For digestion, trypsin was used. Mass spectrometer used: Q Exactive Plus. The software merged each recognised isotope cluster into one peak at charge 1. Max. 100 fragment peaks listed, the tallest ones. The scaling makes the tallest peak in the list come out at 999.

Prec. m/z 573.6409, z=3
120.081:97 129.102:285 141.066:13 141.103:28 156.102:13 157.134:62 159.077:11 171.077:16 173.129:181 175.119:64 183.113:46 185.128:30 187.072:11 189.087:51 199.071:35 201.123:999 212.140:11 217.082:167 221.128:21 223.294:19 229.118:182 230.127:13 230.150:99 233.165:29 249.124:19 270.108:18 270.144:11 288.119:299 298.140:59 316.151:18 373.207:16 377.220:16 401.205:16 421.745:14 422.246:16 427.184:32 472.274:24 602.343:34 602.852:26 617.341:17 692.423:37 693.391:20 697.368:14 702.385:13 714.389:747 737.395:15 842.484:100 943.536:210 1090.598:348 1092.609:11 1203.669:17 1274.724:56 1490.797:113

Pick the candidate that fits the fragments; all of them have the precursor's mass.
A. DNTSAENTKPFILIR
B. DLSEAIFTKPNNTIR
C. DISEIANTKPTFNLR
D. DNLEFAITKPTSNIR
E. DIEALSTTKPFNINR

Best fit: B
Matches among the b and y ions: 1 for A, 15 for B, 7 for C, 1 for D and 4 for E.

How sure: secure
Identified fragments: 120.081 -> immonium F, 157.134 -> AI-CO internal, 175.119 -> y1, 185.128 -> AI internal, 189.087 -> SE-CO internal, 199.071 -> SE-H2O internal, 201.123 -> a2, 212.140 -> TK-H2O internal, 217.082 -> SE internal, 221.128 -> FT-CO internal, 229.118 -> b2, 230.150 -> TK internal, 249.124 -> FT internal, 270.108 -> SEA-H2O internal, 288.119 -> SEA internal, 298.140 -> b3-H2O, 316.151 -> b3, 377.220 -> FTK internal, 401.205 -> LSEA internal, 421.745 -> y7 2+, 427.184 -> b4-H2O, 472.274 -> y8 2+, 602.343 -> y10 2+, 617.341 -> y5, 697.368 -> y6-NH3, 702.385 -> y12 2+, 714.389 -> y6, 737.395 -> y13-NH3 2+, 842.484 -> y7, 943.536 -> y8, 1090.598 -> y9, 1203.669 -> y10, 1274.724 -> y11, 1490.797 -> y13